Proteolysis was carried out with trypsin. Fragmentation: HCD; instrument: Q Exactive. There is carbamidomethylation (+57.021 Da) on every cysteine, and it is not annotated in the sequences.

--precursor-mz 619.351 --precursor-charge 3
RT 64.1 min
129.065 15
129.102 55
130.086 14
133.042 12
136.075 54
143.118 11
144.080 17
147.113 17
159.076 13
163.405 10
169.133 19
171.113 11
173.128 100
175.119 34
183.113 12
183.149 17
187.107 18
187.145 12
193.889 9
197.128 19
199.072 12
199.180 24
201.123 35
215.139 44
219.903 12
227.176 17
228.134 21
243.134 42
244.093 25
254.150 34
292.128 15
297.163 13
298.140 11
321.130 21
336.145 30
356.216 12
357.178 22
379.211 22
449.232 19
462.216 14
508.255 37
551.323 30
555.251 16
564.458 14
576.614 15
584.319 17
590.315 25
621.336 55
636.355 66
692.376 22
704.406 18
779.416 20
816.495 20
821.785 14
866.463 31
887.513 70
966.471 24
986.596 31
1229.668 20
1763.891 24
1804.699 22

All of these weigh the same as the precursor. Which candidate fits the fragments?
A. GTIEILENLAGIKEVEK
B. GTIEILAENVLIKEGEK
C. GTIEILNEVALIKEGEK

Choice C, GTIEILNEVALIKEGEK.

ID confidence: 99%
Assigned peaks:
- 129.102: y1-H2O
- 130.086: y1-NH3
- 147.113: y1
- 159.076: b2
- 254.150: b3-H2O
- 462.216: y4
- 590.315: y5
- 816.495: y7
- 887.513: y8
- 986.596: y9
- 1229.668: y11